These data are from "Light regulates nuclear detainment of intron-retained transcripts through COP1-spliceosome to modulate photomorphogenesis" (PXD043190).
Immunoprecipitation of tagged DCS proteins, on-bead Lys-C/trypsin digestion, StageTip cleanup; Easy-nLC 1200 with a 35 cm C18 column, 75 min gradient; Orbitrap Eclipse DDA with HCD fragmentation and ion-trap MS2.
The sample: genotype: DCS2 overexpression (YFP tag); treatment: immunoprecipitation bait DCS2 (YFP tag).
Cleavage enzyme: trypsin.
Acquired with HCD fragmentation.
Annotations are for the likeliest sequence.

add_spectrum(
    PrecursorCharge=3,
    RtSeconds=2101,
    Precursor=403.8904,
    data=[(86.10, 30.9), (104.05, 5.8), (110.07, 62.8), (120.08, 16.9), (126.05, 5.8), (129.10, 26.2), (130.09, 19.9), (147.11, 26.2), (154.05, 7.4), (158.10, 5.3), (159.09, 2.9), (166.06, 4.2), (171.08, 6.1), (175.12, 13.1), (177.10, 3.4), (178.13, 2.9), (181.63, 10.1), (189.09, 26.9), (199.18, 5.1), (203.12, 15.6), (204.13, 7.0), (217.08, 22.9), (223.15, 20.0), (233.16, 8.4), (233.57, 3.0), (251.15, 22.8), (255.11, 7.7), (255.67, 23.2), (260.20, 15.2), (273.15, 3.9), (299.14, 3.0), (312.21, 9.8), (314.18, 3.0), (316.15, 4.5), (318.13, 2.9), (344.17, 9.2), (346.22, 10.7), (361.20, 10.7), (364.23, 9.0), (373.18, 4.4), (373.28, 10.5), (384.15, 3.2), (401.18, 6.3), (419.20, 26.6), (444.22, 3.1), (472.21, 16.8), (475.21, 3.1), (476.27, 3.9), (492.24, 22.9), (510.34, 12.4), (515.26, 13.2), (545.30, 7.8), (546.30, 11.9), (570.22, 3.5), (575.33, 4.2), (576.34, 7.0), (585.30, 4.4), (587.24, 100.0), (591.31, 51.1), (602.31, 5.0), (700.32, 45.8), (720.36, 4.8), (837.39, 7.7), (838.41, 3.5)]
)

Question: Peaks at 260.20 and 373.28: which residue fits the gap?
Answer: Measured gap 113.08 versus residue mass 113.08: a match to leucine or isoleucine (L/I).

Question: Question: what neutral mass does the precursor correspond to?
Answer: The neutral mass is 1208.649 Da, from (m/z − 1.00728) × 3.

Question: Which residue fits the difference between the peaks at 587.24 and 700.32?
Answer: Between the peaks lies a gap of 113.08, matching leucine or isoleucine (L/I), for which the residue mass is 113.08.

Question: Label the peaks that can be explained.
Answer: y1+ +K 147.11; y2+ +L 260.20; y3+ +I 373.28; y4+ +H 510.34; y4++ 255.67; y5++ +I 312.21; b3+ +DRE 401.18; b4+ +A 472.21; b5+ +D 587.24; b6+ +I 700.32; b7+ +H 837.39; b7++ 419.20; y1-H2O+ 129.10; y1-NH3+ 130.09; b2-NH3+ 255.11; b3-NH3+ 384.15; b5-NH3+ 570.22; a3+ 373.18; a4+ 444.22; int IH-CO 223.15; int IH 251.15; int IHI 364.23; imm(L/I) 86.10; imm(H) 110.07

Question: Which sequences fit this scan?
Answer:
1. DREADIHILK (confident)

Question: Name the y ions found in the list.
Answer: y1, y2, y3, y4 and y5.

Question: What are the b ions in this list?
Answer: b3, b4, b5, b6 and b7.

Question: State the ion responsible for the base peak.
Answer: m/z 587.24 is assigned as b5+, that is, the first 5 residues (DREAD), charge 1+.

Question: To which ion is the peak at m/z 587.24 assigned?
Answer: Ion b5+ is the peak at m/z 587.24: the first 5 residues (DREAD), charge 1+.